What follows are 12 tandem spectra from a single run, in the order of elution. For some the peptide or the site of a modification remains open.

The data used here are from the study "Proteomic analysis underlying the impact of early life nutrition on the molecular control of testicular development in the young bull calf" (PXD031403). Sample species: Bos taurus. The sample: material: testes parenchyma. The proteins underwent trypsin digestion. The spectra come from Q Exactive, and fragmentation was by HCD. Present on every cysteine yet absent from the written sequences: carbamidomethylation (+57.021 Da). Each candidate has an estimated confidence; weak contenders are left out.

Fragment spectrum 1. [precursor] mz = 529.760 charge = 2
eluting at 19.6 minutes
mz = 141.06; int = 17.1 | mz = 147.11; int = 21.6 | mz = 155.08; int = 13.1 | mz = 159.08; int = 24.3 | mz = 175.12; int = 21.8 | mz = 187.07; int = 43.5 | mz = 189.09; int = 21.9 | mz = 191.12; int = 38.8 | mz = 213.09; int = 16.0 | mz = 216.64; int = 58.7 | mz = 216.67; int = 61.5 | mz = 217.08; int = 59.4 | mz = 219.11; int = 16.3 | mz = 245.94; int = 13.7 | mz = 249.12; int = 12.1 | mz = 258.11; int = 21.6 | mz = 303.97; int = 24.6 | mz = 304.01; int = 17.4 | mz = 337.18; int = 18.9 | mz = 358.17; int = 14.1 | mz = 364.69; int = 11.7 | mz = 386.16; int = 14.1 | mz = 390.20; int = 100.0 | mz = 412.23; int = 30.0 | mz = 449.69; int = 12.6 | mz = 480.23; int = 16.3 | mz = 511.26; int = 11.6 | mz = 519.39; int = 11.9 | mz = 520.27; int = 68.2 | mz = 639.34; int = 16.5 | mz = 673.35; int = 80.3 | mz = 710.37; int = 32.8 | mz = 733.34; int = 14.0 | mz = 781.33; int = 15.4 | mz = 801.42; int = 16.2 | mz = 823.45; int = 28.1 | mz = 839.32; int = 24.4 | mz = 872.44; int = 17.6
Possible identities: {"GEAEGPGGKEK": "very low"}
Peak identities: 147.11 y1 | 159.08 a2 | 187.07 b2 | 258.11 b3 | 872.44 y9

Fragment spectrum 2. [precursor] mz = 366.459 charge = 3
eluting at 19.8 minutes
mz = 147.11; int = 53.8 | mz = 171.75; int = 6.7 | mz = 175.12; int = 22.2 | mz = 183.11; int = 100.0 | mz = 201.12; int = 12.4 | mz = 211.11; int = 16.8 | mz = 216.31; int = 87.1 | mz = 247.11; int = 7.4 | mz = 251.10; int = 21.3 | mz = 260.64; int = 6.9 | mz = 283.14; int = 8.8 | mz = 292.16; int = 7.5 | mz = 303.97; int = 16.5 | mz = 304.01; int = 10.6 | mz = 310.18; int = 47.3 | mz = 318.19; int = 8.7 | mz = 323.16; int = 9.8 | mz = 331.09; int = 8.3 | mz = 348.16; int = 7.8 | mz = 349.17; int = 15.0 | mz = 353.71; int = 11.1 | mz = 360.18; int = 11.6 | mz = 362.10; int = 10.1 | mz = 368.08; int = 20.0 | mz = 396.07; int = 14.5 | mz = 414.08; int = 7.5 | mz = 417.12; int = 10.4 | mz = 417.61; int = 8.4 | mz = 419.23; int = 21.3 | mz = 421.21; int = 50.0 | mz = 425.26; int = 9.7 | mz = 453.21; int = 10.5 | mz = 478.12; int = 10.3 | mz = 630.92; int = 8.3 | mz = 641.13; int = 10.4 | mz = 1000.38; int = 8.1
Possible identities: unassigned

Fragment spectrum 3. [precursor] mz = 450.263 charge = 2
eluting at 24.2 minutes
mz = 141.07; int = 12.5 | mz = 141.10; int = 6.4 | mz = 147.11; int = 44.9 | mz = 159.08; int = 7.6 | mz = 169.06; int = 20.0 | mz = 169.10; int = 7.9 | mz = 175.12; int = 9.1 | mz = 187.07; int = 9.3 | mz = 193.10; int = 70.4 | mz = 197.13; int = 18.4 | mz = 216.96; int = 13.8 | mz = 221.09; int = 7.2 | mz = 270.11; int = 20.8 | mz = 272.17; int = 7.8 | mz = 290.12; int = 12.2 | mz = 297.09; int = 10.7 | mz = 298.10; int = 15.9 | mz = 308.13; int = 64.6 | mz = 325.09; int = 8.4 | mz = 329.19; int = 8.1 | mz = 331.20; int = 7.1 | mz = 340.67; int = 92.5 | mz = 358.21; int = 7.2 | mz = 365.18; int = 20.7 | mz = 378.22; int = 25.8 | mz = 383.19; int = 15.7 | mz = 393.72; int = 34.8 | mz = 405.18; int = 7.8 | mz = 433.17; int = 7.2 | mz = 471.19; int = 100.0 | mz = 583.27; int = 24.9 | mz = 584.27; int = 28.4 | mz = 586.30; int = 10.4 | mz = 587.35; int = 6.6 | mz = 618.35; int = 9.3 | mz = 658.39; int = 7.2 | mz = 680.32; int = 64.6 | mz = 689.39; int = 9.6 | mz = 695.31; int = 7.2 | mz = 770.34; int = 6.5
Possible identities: {"IPASTVPSK": "medium"}
Peak identities: 147.11 y1 | 331.20 y3 | 393.72 y8²⁺ | 618.35 y6 | 689.39 y7

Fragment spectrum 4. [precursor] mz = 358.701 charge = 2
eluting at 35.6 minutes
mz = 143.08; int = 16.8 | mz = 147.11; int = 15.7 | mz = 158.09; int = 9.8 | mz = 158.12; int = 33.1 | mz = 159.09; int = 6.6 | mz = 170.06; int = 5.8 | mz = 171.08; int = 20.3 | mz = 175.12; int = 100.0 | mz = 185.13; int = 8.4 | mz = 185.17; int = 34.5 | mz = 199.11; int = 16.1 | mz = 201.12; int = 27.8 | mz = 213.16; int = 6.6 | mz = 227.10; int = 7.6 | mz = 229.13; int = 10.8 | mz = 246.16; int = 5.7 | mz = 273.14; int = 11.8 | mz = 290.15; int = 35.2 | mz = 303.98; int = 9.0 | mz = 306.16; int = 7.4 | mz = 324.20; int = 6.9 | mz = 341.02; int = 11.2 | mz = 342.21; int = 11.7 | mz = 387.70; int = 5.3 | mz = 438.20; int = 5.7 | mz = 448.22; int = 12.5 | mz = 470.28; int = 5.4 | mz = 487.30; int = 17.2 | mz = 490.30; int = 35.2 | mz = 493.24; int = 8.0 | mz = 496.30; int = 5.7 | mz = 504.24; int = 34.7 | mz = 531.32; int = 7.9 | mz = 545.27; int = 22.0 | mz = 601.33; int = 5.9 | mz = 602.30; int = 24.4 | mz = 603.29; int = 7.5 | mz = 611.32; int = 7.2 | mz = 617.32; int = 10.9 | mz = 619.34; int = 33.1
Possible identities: no reliable match

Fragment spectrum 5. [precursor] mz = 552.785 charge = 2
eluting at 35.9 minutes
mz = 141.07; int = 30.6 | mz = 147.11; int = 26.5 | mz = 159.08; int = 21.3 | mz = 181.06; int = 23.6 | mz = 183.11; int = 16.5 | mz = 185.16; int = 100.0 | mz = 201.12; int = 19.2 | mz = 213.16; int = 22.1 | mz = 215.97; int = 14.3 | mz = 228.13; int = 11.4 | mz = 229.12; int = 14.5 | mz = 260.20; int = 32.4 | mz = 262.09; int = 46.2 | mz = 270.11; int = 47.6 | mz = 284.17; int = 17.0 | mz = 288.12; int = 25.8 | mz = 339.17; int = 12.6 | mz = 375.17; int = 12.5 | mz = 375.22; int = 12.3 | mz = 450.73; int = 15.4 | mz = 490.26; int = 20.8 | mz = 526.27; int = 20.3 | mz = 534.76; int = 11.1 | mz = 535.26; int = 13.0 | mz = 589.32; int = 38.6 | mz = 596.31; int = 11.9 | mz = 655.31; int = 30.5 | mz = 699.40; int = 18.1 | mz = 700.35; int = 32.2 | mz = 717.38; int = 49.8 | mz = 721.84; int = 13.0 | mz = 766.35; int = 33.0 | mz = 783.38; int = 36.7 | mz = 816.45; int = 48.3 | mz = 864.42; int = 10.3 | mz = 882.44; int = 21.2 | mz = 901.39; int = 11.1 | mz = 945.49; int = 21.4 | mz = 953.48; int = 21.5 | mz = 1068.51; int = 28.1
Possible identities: unknown
Several fragments fit a peptide of similar m/z: LVNM(+15.99)LDAVQENQHK, charge 3, m/z 552.28; its peaks: 147.11 y1 | 213.16 b2 | 284.17 y2 | 526.27 y4 | 655.31 y5 | 783.38 y6 | 882.44 y7 | 953.48 y8 | 1068.51 y9

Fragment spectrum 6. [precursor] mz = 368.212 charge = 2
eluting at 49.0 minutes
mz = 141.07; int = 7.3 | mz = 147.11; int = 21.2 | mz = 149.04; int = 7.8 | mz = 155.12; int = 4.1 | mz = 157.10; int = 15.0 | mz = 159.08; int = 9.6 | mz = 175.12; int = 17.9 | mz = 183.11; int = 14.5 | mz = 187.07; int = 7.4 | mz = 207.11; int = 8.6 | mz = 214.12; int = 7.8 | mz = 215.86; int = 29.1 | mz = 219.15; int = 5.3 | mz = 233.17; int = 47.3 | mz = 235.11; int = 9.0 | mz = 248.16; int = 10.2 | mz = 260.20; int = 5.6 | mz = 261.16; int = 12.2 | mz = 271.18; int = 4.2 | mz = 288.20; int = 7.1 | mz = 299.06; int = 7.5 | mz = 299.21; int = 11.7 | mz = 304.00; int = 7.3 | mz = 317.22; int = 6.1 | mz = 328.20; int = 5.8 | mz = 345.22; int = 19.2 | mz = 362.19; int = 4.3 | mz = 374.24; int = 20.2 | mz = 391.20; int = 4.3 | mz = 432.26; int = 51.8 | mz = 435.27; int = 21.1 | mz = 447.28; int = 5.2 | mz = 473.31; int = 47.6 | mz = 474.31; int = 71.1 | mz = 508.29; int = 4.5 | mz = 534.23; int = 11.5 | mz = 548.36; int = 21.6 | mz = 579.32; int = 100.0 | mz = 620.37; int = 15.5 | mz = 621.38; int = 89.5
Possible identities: {"GVFSGLR": "fairly high"}
Chemical formula: C33H54N10O9; Theoretical neutral mass: 734.4075 Da
Peak identities: 157.10 b2 | 175.12 y1 | 271.18 y2-NH3 | 288.20 y2 | 328.20 y3-NH3 | 345.22 y3 | 391.20 b4 | 432.26 y4 | 579.32 y5

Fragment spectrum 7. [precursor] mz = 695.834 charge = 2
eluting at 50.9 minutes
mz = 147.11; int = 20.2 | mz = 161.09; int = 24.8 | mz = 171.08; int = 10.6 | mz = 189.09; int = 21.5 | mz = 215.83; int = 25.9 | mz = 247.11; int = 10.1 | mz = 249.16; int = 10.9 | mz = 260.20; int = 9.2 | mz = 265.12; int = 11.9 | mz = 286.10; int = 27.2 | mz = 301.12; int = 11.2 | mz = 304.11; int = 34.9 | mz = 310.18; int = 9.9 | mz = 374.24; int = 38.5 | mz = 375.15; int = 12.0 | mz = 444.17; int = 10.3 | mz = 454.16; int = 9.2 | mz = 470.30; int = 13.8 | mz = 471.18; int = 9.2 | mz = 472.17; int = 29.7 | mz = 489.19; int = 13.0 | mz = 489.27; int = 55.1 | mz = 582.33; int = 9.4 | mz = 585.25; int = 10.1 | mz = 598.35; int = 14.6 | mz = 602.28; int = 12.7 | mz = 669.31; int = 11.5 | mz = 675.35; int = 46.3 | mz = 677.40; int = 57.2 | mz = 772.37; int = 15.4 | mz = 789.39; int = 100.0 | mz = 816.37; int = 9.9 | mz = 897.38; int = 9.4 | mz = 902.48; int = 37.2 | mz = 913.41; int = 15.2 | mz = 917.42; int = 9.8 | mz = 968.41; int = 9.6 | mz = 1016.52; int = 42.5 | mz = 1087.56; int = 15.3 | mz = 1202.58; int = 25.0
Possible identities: no peptide assigned

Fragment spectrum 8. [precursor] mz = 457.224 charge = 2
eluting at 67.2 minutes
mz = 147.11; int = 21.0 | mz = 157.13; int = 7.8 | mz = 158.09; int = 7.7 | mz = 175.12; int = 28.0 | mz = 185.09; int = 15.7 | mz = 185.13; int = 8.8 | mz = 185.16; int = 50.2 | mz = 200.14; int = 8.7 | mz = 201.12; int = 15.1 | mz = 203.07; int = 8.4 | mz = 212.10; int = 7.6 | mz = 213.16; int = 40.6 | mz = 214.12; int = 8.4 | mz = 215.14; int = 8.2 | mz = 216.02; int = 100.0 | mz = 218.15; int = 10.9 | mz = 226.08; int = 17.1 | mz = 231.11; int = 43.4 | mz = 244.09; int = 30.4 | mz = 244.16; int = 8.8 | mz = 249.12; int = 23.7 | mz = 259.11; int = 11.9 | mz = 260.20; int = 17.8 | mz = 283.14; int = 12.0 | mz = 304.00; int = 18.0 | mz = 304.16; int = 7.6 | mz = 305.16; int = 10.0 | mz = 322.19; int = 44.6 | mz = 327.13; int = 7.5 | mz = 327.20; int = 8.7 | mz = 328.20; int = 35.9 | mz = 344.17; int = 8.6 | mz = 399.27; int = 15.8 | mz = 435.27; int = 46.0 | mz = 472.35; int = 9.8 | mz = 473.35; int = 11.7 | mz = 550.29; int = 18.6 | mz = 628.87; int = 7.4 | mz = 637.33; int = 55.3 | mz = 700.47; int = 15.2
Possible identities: {"EFSDIFR": "fairly high"}
Chemical formula: C42H60N10O13; Theoretical neutral mass: 912.4341 Da; Protein match: Vesicle-fusing ATPase (NSF, A0A3Q1LSE5); Species: Bos taurus
Peak identities: 158.09 y1-NH3 | 175.12 y1 | 249.12 a2 | 259.11 b2-H2O | 305.16 y2-NH3 | 322.19 y2 | 435.27 y3 | 550.29 y4 | 637.33 y5

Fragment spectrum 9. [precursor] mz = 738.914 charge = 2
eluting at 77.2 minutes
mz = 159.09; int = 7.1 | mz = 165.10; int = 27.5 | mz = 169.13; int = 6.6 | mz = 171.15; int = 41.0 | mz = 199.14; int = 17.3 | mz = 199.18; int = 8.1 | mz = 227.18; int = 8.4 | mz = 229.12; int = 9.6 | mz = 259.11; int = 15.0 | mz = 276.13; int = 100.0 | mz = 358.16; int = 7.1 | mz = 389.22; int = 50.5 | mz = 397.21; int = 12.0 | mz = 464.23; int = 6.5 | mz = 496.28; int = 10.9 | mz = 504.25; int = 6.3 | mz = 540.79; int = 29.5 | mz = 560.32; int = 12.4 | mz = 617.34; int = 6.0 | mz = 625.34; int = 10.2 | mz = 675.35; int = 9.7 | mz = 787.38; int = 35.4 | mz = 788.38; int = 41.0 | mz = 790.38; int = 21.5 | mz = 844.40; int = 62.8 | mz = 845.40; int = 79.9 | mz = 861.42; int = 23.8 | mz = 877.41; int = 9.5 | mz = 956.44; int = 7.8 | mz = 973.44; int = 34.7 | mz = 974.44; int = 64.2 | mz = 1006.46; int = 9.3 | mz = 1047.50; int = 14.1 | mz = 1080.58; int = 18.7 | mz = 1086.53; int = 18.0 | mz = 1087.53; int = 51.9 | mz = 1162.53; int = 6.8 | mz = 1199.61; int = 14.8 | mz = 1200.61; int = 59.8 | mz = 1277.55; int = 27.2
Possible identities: unassigned
Several fragments fit a peptide of similar m/z: FQLLEGPPETMGR, charge 2, m/z 737.87; its peaks: 276.13 b2 | 389.22 b3 | 464.23 y4 | 787.38 y7 | 844.40 y8 | 973.44 y9 | 1086.53 y10 | 1199.61 y11

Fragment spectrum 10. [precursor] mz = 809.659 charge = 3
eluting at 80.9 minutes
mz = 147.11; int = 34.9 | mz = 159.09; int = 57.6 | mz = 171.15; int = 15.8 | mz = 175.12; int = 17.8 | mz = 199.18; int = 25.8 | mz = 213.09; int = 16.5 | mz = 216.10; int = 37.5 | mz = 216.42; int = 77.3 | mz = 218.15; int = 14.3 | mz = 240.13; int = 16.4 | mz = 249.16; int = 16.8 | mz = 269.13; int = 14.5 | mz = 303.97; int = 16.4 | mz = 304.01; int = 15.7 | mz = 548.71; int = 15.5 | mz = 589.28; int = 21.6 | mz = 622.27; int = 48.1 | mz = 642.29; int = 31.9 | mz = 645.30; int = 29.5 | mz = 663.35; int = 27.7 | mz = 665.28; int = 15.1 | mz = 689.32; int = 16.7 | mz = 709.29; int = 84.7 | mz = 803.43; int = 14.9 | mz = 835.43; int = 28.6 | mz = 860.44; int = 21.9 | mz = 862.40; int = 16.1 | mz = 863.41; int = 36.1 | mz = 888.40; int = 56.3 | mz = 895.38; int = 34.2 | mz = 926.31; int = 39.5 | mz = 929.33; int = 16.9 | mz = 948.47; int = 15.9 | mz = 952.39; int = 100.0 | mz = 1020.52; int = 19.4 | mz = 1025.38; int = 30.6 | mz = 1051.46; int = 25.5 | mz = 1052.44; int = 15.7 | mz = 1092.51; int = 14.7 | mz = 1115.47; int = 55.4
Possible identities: no peptide assigned

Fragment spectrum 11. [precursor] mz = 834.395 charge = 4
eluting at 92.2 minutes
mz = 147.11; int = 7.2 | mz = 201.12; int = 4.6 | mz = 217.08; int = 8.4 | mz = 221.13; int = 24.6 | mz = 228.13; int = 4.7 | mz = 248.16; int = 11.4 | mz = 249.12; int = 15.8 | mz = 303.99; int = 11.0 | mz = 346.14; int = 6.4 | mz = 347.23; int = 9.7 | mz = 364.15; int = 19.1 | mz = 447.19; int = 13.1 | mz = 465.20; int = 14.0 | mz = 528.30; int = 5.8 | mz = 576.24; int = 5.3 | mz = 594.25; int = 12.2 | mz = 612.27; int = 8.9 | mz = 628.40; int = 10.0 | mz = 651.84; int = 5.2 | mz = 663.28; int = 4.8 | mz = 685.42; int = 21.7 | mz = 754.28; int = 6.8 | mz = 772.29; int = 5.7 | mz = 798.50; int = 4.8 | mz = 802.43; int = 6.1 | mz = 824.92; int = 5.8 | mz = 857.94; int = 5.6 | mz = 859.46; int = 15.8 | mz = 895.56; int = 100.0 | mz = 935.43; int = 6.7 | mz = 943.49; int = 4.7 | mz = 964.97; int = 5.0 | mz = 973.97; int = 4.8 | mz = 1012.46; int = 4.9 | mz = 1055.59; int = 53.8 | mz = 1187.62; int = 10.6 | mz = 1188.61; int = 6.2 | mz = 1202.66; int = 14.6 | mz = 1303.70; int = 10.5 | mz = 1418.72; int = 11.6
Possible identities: no confident match
Several fragments fit a peptide of similar m/z: TFDTFCPLGPALVTK, charge 2, m/z 833.93; its peaks: 147.11 y1 | 248.16 y2 | 249.12 b2 | 347.23 y3 | 364.15 b3 | 465.20 b4 | 612.27 b5 | 685.42 y7 | 772.29 b6 | 798.50 y8 | 895.56 y9 | 1055.59 y10 | 1202.66 y11 | 1303.70 y12

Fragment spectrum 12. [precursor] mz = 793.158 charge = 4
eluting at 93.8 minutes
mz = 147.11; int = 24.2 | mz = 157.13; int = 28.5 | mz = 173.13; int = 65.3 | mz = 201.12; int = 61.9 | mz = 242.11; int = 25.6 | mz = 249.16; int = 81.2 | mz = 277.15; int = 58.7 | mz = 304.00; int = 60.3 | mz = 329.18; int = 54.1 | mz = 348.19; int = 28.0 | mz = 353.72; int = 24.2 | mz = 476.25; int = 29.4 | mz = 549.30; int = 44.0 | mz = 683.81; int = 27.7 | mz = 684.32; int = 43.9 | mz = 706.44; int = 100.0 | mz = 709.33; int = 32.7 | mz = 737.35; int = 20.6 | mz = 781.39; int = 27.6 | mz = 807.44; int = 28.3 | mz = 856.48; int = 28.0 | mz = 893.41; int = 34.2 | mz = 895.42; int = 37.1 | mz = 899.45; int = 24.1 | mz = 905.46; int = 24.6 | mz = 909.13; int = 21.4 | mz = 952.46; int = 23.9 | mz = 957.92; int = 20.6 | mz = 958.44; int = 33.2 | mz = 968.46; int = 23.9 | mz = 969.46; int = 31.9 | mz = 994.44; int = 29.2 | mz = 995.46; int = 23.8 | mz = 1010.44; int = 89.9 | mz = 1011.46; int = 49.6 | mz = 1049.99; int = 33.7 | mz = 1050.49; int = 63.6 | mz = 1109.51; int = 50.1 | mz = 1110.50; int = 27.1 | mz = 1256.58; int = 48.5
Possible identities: unidentified
Several fragments fit a peptide of similar m/z: SIQFVDWCPTGFK, charge 2, m/z 792.88; its peaks: 147.11 y1 | 201.12 b2 | 329.18 b3 | 476.25 b4 | 549.30 y5 | 709.33 y6 | 1010.44 y8 | 1109.51 y9 | 1256.58 y10